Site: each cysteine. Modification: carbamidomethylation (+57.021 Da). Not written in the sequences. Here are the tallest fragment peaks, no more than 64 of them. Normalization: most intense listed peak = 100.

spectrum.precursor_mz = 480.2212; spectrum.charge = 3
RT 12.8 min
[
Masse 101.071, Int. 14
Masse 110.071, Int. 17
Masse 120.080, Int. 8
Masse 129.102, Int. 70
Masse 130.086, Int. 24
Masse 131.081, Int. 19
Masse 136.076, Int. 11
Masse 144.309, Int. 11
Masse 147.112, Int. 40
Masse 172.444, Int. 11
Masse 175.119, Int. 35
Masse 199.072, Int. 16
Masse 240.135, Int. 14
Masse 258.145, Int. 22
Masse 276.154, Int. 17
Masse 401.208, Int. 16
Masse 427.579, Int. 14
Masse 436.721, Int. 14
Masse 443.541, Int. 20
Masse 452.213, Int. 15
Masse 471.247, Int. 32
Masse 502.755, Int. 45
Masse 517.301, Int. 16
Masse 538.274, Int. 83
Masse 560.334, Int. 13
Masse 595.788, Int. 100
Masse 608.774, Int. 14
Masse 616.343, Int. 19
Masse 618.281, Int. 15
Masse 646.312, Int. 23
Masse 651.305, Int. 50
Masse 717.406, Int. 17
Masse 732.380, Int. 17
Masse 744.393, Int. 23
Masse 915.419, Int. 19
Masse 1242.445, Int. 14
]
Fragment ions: 147.112 (y(1) +K) | 276.154 (y(2) +E) | 517.301 (y(4) +LQ) | 502.755 (y(8)++) | 538.274 (y(9)++ +A) | 595.788 (y(10)++ +D) | 646.312 (y(11)++ +T) | 129.102 (y(1)-H2O) | 130.086 (y(1)-NH3) | 258.145 (y(2)-H2O) | 101.071 (Q immonium)
Ranking:
#1 M[Oxidation]TDADRTDLQEK 99%
Mods: oxidation on M1
Formula: C56H95N17O25S
Calculated mass: 1437.6406 Da
Mass error: +0.8 ppm
Source protein: Heat shock protein (TGME49_251780, A0A125YYP6)
Location: 657-668
Organism: Toxoplasma gondii
Observed mass: 1437.642 Da

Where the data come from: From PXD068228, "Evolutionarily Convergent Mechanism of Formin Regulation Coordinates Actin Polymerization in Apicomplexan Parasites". The sample analysed here came from Toxoplasma gondii ME49. Conditions of this sample: strain: ME49; extract: in-gel tryptic digest. Proteolytic enzyme: trypsin. Analysis was carried out on Orbitrap Eclipse.